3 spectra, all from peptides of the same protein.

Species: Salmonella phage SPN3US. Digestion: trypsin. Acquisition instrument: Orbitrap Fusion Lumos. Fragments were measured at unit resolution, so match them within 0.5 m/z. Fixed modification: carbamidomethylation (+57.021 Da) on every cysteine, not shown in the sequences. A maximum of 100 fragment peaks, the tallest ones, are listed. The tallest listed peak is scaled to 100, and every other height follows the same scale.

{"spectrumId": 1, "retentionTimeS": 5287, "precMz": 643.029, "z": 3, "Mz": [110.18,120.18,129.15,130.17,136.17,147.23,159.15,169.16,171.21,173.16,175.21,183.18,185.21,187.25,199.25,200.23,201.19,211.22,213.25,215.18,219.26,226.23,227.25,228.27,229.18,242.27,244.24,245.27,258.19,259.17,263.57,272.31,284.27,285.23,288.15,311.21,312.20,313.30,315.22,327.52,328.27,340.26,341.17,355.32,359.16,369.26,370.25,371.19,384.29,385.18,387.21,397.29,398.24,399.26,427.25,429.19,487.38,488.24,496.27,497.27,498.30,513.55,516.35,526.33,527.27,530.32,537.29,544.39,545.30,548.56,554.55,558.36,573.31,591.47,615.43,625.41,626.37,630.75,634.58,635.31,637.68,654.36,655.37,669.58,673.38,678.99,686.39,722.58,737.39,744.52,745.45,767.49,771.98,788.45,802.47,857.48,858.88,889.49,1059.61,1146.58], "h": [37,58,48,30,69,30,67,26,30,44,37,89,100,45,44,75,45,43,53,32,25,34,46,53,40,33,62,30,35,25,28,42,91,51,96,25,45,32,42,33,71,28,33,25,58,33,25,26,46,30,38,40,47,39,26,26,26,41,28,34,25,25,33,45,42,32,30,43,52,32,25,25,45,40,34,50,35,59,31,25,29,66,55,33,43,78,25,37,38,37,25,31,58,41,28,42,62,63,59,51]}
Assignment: RGALQQLAQEYLQLAPK (confidence 99%)
Assignments: a1 or y1-18 (129.15) | Imm-Y (136.17) | y1 (147.23) | y2 (244.24) | b5^2 (263.57) | y3 (315.22) | b4 (398.24) | b5 (526.33) | y9^2 (545.30) | b10^2 (548.56) | y11^2 (637.68) | b6 (654.36) | y6 (669.58) | b12^2 (686.39) | b7 (767.49) | y15^2 (857.48)

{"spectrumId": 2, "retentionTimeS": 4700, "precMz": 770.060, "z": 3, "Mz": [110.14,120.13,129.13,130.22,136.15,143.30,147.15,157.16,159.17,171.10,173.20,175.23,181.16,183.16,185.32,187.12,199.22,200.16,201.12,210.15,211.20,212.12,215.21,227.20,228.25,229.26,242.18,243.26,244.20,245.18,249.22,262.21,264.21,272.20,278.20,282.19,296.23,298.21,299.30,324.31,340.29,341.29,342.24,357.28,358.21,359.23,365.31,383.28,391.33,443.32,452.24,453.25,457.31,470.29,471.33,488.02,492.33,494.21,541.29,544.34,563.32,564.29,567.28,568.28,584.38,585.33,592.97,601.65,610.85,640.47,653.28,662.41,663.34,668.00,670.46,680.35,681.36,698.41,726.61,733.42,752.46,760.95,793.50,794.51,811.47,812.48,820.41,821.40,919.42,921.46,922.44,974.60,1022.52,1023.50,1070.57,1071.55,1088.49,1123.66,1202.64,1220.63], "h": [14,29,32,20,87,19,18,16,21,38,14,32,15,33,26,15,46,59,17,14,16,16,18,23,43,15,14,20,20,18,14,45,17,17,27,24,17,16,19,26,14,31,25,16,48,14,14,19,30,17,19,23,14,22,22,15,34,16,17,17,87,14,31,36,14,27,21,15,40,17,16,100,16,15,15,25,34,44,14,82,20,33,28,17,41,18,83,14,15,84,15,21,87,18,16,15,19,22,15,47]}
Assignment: QVLEDILYNPTTTSAVATESR (confidence 99%)
Assignments: Imm-Y (136.15) | y1-18 (157.16) | y1 (175.23) | a2 (200.16) | b2-18 (210.15) | b2 (228.25) | y2 (262.21) | y5^2 (282.19) | b3 (341.29) | y3 (391.33) | b4-18 (452.24) | b4-17 (453.25) | b4 (470.29) | y4 (492.33) | y5 (563.32) | y5+i (564.29) | b5-18 (567.28) | b5-17 (568.28) | b10-18^2 (584.38) | b5 (585.33) | y12^2 (610.85) | y6 (662.41) | y6+i (663.34) | y13^2 (668.00) | b6-17 (681.36) | b6 (698.41) | y7 (733.42) | b7-18 (793.50) | b7 (811.47) | b7+i (812.48) | y8 (820.41) | y8+i (821.40) | y9 (921.46) | y9+i (922.44) | b8 (974.60) | y10 (1022.52) | y10+i (1023.50) | b9-18 (1070.57) | y11 (1123.66) | y12 (1220.63)

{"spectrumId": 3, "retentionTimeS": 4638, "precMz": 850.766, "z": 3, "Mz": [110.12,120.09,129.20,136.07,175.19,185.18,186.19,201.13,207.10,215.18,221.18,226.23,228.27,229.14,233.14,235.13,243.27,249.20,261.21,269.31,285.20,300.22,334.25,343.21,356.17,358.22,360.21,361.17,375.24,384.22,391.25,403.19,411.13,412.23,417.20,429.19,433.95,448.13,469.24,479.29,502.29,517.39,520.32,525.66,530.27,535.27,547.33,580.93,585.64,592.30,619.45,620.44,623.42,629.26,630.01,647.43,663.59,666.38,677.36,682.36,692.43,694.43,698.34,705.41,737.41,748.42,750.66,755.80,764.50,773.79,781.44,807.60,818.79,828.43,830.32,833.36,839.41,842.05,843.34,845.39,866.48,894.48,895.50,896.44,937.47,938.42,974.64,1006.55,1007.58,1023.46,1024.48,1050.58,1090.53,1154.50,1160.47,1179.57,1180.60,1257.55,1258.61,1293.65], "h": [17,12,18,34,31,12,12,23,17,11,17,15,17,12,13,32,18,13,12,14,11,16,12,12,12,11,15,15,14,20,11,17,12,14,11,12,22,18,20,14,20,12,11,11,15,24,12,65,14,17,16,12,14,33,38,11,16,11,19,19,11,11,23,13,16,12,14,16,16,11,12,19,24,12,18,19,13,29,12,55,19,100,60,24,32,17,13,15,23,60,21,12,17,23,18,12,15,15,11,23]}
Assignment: ERGPLLAEALENPHQNVCFSLR (confidence 99%)
Assignments: Imm-H (110.12) | Imm-F (120.09) | y1 (175.19) | b3 (343.21) | y3-17 (358.22) | y3 (375.24) | a4 (412.23) | b8^2 (433.95) | b9^2 (469.24) | b5-18 (535.27) | y9^2 (580.93) | y16^3 or y10^2 (629.26) | b12^2 (647.43) | b6 (666.38) | y5 (682.36) | b7 (737.41) | b14^2 (764.50) | y6 (781.44) | y13^2 (807.60) | b15^2 (828.43) | y14^2 (843.34) | b8 (866.48) | b9 (937.47) | b9+i (938.42) | y8 (1023.46) | y8+i (1024.48) | b10 (1050.58) | y9 (1160.47) | b11 (1179.57) | y10 (1257.55) | y10+i (1258.61) | b12 (1293.65)

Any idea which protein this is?
Putative virion structural protein 23 (SPN3US_0245, G5DEY8).

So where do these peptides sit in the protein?
ERGPLLAEALENPHQNVCFSLR (134-155), QVLEDILYNPTTTSAVATESR (216-236), RGALQQLAQEYLQLAPK (237-253).

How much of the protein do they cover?
The protein has 267 residues and they cover 60 of them (22%).